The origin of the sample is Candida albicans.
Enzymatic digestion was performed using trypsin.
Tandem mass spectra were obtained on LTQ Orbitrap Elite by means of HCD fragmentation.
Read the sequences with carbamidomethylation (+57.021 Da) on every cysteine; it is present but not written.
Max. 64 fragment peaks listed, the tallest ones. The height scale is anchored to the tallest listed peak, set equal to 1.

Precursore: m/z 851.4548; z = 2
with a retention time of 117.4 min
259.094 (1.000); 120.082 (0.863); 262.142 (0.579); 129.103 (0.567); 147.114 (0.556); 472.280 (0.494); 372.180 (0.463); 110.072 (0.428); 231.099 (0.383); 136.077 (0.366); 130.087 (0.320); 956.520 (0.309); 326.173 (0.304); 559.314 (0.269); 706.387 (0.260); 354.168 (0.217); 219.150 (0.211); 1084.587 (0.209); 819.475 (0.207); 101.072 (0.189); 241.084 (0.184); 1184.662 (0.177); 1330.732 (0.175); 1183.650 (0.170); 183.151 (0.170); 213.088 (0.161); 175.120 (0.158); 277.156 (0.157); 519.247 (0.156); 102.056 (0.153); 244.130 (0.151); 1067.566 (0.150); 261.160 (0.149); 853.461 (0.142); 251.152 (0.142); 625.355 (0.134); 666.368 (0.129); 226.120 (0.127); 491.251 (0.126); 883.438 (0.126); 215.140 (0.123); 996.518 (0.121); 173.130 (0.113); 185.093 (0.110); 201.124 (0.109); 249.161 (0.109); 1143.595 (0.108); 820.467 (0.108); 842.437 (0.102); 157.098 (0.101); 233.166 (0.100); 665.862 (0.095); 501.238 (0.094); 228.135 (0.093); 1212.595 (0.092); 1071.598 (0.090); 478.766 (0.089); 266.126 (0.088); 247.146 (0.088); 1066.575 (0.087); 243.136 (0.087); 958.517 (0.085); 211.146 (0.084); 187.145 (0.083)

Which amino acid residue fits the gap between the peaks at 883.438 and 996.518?
Delta = 113.080; match: leucine or isoleucine (L/I) (residue mass 113.084).

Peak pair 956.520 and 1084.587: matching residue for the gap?
Gap: 128.067 | Match: glutamine (Q) | Residue mass: 128.059

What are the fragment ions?
101.072 (imm Q), 102.056 (a1), 110.072 (imm H), 120.082 (imm F), 129.103 (y1-18), 130.087 (y1-17), 147.114 (y1), 157.098 (internal-SP-28), 183.151 (internal-PI-28), 185.093 (internal-SP), 211.146 (internal-PI), 215.140 (internal-EI-28), 219.150 (internal-FV-28), 228.135 (internal-VQ), 231.099 (a2), 233.166 (internal-IF-28), 241.084 (b2-18), 243.136 (internal-EI), 244.130 (y2-18), 247.146 (internal-FV), 251.152 (internal-HL), 259.094 (b2), 261.160 (internal-IF), 262.142 (y2), 266.126 (internal-QH), 326.173 (internal-PID), 354.168 (b3-18), 372.180 (b3), 472.280 (y4), 478.766 (y8^2+), 491.251 (a4), 501.238 (b4-18), 519.247 (b4), 559.314 (y5), 665.862 (y11^2+), 666.368 (y11^2+ isotope), 706.387 (y6), 819.475 (y7), 842.437 (parent-18^2+), 883.438 (b7), 956.520 (y8), 996.518 (b8), 1066.575 (y9-18), 1067.566 (y9-17), 1084.587 (y9), 1143.595 (b9), 1183.650 (y10), 1184.662 (y10 isotope), 1212.595 (b10-18), 1330.732 (y11)

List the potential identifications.
EEIFVQHLFSPIDK, probability 0.99